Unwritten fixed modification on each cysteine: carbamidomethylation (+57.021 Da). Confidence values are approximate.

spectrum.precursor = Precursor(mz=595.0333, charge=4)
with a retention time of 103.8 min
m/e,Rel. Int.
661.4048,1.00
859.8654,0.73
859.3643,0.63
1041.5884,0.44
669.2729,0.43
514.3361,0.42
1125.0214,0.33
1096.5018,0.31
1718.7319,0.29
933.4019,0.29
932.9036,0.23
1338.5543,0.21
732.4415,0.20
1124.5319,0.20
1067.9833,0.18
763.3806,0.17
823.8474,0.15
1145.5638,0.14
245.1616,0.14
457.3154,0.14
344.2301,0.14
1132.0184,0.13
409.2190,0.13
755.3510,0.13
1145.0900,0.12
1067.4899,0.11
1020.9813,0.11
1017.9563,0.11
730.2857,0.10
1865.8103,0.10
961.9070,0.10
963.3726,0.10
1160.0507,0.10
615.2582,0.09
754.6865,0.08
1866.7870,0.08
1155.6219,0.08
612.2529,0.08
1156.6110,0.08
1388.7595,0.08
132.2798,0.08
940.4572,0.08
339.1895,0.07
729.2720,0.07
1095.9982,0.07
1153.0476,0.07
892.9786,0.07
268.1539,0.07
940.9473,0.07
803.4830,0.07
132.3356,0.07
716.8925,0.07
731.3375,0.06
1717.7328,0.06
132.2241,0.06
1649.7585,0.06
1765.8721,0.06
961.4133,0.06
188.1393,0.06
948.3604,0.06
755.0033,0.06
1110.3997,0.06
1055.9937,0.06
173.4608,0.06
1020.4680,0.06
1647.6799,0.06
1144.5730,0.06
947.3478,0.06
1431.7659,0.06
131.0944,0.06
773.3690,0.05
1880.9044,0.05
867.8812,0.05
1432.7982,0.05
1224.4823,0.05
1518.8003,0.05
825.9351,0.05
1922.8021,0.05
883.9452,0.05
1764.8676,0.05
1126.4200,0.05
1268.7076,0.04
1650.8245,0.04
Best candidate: VAGVLGFAATHNLYSMDDCAHK
Est. probability: 99%
Mass error: +2.1 ppm
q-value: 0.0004
Precursor neutral mass: 2376.104 Da
Order not shown by the fragments: T10-H11
Peak annotations: 963.37 is y8, 131.09 is z1, 268.15 is z2, 339.19 is z3, 729.27 is z6, 947.35 is z8, 1110.40 is z9, 612.25 is z10^2, 669.27 is z11^2, 823.85 is z14^2, 1717.73 is z15, 859.36 is z15^2, 932.90 is z16^2, 961.41 is z17^2, 1017.96 is z18^2, 1067.49 is z19^2, 1096.00 is z20^2, 754.69 is z21^3, 188.14 is c2, 245.16 is c3, 344.23 is c4, 457.32 is c5, 514.34 is c6, 661.40 is c7, 732.44 is c8, 803.48 is c9, 1041.59 is c11, 1155.62 is c12, 1268.71 is c13, 1431.77 is c14, 1518.80 is c15, 1764.87 is c17, 940.46 is c18^2, 1020.47 is c19^2, 1055.99 is c20^2, 1124.53 is c21^2, 615.26 is z5+1, 730.29 is z6+1, 948.36 is z8+1, 1338.55 is z11+1, 1718.73 is z15+1, 1865.81 is z16+1, 859.87 is z15^2 isotope, 933.40 is z16^2 isotope, 961.91 is z17^2 isotope, 1067.98 is z19^2 isotope, 1765.87 is c17 isotope

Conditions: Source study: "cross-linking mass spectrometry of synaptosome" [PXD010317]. The material is from Mus musculus. Proteins were cut into peptides with trypsin. Data were collected with ETD fragmentation on LTQ Orbitrap Elite.